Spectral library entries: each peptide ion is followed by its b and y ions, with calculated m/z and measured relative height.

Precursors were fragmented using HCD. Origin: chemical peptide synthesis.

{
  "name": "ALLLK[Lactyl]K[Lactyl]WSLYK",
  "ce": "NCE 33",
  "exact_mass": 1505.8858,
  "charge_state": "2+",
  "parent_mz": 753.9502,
  "msms": [[147.1128, 0.406, "y(1)+"], [185.1284, 1.000, "b(2)+"], [298.2125, 0.706, "b(3)+"], [310.1761, 0.392, "y(2)+"], [411.2966, 0.074, "b(4)+"], [423.2602, 0.112, "y(3)+"], [510.2922, 0.513, "y(4)+"], [548.8055, 0.167, "y(7)++"], [605.3475, 0.069, "y(8)++"], [611.4127, 0.064, "b(5)+"], [661.8896, 0.038, "y(9)++"], [696.3715, 0.521, "y(5)+"], [811.5287, 0.052, "b(6)+"], [896.4876, 0.834, "y(6)+"], [1096.6038, 0.947, "y(7)+"], [1209.6877, 0.728, "y(8)+"], [1322.7719, 0.375, "y(9)+"]]
}

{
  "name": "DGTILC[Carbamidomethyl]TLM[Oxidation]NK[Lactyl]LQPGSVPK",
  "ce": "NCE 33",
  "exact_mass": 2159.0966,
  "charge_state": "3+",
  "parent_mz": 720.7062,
  "msms": [[147.1128, 0.183, "y(1)+"], [173.0557, 0.059, "b(2)+"], [244.1656, 0.778, "y(2)+"], [274.1034, 0.496, "b(3)+"], [292.6738, 0.065, "y(6)++"], [343.2340, 0.084, "y(3)+"], [387.1874, 0.107, "b(4)+"], [430.2660, 0.043, "y(4)+"], [487.2875, 0.054, "y(5)+"], [500.2715, 0.074, "b(5)+"], [584.3402, 1.000, "y(6)+"], [712.3988, 0.165, "y(7)+"], [825.4828, 0.288, "y(8)+"], [1025.5990, 0.044, "y(9)+"], [1135.5122, 0.032, "b(10)+"], [1139.6418, 0.085, "y(10)+"], [1286.6772, 0.034, "y(11)+"]]
}

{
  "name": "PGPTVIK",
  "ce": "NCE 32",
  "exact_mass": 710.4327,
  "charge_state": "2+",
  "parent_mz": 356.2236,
  "msms": [[147.1128, 0.753, "y(1)+"], [155.0815, 0.477, "b(2)+"], [260.1969, 0.228, "y(2)+"], [279.1865, 0.211, "y(5)++"], [307.6972, 0.003, "y(6)++"], [353.1819, 0.083, "b(4)+"], [359.2653, 0.076, "y(3)+"], [452.2504, 0.348, "b(5)+"], [460.3130, 0.059, "y(4)+"], [557.3657, 0.465, "y(5)+"], [565.3344, 0.101, "b(6)+"], [614.3872, 1.000, "y(6)+"]]
}

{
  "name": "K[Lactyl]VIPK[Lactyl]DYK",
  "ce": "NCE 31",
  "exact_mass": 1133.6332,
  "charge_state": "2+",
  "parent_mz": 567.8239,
  "msms": [[147.1128, 0.114, "y(1)+"], [300.1918, 0.617, "b(2)+"], [310.1761, 0.219, "y(2)+"], [361.6896, 0.021, "y(5)++"], [413.2758, 0.151, "b(3)+"], [418.2316, 0.026, "y(6)++"], [425.2031, 0.088, "y(3)+"], [625.3192, 0.067, "y(4)+"], [710.4447, 0.001, "b(5)+"], [722.3719, 1.000, "y(5)+"], [835.4560, 0.542, "y(6)+"], [934.5244, 0.096, "y(7)+"], [988.5350, 0.003, "b(7)+"]]
}

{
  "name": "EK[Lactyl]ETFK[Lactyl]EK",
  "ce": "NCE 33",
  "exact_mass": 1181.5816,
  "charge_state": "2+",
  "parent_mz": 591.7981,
  "msms": [[147.1128, 0.195, "y(1)+"], [276.1554, 0.202, "y(2)+"], [330.1660, 0.265, "b(2)+"], [459.2086, 0.046, "b(3)+"], [476.2715, 0.479, "y(3)+"], [527.2768, 0.077, "y(7)++"], [623.3399, 0.401, "y(4)+"], [707.3246, 0.028, "b(5)+"], [724.3876, 0.681, "y(5)+"], [853.4302, 1.000, "y(6)+"], [1053.5463, 0.031, "y(7)+"]]
}